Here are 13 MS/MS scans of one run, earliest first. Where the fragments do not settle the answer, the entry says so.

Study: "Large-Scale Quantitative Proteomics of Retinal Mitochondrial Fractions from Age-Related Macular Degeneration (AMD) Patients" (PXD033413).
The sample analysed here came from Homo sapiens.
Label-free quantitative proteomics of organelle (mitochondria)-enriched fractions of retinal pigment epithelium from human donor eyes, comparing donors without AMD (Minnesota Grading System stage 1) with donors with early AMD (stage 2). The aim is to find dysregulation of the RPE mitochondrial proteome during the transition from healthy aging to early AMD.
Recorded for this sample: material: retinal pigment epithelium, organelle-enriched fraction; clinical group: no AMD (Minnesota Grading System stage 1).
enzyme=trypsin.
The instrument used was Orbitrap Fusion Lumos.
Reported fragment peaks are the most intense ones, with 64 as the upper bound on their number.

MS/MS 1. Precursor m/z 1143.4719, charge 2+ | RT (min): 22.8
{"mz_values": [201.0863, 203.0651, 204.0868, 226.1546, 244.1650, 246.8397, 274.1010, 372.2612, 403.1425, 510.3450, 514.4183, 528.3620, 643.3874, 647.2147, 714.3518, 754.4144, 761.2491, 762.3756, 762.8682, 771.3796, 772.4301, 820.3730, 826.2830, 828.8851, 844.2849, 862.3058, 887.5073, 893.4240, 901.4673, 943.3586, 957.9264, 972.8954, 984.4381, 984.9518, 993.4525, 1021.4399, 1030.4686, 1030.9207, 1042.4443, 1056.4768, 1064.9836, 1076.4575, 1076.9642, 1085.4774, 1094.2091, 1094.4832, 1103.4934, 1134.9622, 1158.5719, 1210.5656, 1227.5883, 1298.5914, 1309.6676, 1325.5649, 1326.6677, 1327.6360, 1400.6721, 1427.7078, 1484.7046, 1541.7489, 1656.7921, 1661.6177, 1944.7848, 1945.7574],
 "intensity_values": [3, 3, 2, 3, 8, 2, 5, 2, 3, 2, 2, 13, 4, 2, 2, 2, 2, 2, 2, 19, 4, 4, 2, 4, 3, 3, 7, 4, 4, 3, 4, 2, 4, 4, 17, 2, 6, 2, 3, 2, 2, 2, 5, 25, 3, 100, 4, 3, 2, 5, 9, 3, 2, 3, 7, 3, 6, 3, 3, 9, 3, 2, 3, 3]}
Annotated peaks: -
Assignment: not identified

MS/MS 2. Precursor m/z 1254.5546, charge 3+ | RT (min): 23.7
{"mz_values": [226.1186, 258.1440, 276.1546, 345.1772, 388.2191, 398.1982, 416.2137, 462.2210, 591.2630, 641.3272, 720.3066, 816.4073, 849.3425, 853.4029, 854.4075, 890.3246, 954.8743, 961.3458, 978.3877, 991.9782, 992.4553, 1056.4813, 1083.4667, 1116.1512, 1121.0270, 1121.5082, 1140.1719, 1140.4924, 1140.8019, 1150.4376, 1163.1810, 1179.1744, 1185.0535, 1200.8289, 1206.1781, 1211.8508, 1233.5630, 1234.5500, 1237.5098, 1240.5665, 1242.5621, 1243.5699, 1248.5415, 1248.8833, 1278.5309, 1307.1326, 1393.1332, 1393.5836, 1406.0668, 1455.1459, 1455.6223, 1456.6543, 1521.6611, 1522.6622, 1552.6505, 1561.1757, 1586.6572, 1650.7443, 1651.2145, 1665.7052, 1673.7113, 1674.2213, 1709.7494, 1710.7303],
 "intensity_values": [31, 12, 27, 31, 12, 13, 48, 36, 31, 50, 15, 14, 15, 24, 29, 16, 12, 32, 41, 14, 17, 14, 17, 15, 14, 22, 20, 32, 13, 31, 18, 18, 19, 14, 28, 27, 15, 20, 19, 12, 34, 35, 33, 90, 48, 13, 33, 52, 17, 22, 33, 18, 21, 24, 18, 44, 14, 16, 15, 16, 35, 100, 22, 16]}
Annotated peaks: -
Assignment: no peptide assigned

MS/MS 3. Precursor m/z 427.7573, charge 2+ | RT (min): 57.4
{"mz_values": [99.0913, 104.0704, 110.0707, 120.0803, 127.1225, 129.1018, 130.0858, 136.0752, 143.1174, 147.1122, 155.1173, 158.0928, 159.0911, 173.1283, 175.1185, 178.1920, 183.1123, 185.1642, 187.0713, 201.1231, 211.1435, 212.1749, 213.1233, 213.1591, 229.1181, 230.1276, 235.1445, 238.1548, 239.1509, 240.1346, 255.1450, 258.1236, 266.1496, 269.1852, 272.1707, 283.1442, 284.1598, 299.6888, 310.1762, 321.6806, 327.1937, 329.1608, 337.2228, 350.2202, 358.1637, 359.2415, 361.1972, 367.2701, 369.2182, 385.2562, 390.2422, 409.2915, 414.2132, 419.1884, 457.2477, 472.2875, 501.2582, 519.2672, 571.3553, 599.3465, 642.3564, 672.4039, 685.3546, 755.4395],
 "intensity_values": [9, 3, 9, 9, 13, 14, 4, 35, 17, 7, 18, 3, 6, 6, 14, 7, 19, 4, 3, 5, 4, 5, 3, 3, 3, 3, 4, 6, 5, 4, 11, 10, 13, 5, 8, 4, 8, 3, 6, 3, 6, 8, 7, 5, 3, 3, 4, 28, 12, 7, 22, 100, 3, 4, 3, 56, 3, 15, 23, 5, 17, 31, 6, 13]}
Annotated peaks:
ion	m/z
y(1)-NH3	158.0928
y(1)	175.1185
a(2)	185.1642
b(2)	213.1591
y(5)^2	321.6806
y(6)-H2O^2	369.2182
y(3)	385.2562
y(5)	642.3564
y(6)	755.4395
Assignment: VIEQPIR 25%; alternatively none of these 75%

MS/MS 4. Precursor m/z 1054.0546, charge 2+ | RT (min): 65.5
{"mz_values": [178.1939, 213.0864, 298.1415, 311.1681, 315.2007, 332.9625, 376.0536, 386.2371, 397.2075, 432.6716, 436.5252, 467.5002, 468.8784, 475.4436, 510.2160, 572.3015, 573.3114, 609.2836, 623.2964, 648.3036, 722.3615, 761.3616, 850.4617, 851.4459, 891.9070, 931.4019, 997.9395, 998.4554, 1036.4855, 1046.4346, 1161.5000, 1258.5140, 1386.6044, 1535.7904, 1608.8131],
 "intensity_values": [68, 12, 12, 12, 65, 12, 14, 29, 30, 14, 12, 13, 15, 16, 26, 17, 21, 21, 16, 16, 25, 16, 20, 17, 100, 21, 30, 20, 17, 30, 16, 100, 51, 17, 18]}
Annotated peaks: -
Assignment: not identified

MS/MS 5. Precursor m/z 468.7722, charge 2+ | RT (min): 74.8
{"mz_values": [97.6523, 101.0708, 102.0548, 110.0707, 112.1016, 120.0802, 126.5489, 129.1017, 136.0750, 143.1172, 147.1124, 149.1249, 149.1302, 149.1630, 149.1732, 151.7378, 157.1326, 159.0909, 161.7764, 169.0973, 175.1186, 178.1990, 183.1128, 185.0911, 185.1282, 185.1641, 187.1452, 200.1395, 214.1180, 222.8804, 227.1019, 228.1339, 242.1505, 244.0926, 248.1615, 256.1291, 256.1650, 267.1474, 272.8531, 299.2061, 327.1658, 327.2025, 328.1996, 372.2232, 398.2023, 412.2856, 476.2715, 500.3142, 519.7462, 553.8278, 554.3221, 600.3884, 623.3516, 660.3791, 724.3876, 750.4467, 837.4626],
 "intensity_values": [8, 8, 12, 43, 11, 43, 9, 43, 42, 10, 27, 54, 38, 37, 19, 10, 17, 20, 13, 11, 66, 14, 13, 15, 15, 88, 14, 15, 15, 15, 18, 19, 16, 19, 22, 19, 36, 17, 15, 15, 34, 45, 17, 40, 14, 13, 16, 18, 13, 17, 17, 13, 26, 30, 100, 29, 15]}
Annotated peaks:
ion	m/z
immonium F	120.0802
y(1)-H2O	129.1017
y(1)	147.1124
a(2)	185.1641
y(2)	248.1615
y(4)	476.2715
y(5)	623.3516
y(6)	724.3876
y(7)	837.4626
Assignment: VLTFDLTK 90%

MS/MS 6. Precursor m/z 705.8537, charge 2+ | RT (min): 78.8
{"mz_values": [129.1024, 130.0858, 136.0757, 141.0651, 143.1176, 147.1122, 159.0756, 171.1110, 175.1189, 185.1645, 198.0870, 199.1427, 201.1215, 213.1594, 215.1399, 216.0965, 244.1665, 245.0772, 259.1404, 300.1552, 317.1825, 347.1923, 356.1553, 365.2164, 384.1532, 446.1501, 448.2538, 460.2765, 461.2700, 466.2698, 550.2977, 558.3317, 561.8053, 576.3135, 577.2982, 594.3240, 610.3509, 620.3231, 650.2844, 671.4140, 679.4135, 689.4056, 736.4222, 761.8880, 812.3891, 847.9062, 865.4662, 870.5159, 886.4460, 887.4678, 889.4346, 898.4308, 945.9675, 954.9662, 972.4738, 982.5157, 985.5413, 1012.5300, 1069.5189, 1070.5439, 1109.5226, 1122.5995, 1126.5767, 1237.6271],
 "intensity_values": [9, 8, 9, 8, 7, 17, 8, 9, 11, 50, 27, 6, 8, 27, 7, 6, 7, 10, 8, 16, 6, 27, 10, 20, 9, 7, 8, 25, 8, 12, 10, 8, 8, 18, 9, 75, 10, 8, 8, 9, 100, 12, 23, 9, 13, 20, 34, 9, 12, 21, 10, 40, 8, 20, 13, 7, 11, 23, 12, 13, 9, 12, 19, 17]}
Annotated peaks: -
Assignment: no reliable match

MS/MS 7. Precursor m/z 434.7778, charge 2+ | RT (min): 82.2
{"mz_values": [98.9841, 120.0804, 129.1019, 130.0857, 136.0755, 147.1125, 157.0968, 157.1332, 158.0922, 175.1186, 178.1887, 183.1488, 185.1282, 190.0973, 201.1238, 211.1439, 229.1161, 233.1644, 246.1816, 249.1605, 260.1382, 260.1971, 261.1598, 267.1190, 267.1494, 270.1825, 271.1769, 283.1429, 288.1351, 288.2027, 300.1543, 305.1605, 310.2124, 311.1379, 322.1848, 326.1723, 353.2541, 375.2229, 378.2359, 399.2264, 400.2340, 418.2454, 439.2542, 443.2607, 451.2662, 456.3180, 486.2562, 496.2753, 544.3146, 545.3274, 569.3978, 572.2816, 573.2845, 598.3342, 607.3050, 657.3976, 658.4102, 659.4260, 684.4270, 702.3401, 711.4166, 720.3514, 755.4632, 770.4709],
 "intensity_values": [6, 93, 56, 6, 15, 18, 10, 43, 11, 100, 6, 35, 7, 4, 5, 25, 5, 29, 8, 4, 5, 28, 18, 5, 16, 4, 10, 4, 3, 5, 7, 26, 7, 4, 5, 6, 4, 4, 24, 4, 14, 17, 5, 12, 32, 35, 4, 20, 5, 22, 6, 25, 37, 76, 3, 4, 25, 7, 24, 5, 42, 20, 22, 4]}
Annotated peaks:
ion	m/z
y(1)-H2O	129.1019
y(1)-NH3	130.0857
y(1)	147.1125
a(2)	183.1488
b(2)	211.1439
y(2)	260.1971
y(3)	375.2229
y(7)^2	378.2359
y(5)	545.3274
y(6)	658.4102
y(7)	755.4632
Assignment: IPLGLDLK 90%

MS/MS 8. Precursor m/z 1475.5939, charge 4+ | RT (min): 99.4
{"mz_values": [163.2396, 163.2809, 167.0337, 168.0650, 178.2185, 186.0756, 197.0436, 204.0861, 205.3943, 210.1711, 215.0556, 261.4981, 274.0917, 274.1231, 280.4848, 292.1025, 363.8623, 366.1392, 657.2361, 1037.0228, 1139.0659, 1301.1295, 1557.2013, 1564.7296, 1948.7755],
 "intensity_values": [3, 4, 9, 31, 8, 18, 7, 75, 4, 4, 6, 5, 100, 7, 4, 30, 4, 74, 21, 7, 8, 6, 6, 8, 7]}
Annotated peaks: -
Assignment: no peptide assigned

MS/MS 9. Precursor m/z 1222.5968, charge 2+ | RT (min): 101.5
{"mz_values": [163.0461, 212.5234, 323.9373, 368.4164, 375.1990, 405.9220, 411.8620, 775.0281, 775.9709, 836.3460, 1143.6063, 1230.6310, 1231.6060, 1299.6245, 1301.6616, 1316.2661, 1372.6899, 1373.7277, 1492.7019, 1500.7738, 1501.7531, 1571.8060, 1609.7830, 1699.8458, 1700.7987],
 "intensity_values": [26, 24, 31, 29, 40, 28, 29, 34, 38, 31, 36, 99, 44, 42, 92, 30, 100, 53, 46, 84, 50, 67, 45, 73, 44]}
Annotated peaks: -
Assignment: unknown
Several fragments fit a peptide of similar m/z: ELQEM(+15.99)VQAQAASGEELAVAVAER/2 at m/z 1223.10, with y(3) 375.1990, y(11) 1143.6063, y(12) 1230.6310, y(13) 1301.6616, y(15) 1500.7738, y(16) 1571.8060

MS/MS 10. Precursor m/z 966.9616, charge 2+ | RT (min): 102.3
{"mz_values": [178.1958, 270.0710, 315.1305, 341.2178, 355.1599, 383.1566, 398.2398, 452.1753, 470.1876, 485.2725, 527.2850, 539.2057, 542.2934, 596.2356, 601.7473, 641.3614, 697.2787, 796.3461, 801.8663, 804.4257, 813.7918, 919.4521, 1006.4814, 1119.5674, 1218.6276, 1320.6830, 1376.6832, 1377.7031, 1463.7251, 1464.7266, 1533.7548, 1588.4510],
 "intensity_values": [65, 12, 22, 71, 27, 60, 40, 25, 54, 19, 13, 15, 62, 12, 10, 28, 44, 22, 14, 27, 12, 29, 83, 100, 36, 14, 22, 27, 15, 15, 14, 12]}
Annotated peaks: -
Assignment: not identified

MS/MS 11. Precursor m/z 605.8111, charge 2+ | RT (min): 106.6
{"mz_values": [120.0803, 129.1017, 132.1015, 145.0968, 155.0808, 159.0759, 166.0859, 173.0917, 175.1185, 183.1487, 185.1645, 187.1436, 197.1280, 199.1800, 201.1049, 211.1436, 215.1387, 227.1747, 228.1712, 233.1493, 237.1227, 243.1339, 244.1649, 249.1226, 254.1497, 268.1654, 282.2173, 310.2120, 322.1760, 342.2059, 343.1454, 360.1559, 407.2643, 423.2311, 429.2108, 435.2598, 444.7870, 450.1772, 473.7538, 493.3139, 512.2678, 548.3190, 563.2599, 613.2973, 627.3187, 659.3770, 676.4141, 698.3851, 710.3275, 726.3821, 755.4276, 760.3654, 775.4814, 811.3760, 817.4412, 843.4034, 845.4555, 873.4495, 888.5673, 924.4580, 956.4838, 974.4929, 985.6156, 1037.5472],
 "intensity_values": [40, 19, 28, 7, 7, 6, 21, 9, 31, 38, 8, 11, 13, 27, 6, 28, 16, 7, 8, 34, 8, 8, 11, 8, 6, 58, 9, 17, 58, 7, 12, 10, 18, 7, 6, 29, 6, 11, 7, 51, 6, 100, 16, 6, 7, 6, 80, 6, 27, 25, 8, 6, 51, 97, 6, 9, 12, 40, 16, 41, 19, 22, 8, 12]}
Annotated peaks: -
Assignment: unidentified

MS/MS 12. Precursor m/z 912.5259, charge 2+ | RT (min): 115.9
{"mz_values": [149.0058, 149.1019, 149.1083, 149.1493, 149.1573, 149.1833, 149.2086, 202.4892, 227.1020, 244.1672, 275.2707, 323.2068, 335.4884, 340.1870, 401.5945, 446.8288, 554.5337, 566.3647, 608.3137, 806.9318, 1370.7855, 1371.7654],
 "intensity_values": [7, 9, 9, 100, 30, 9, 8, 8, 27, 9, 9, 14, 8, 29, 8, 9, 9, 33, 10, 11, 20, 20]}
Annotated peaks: -
Assignment: no confident match

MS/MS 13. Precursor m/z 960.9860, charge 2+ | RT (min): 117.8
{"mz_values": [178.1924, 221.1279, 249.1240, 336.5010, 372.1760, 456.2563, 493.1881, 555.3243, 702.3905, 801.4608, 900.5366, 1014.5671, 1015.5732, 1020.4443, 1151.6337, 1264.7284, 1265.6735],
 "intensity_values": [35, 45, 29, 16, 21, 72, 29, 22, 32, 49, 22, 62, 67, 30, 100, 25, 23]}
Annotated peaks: -
Assignment: no confident match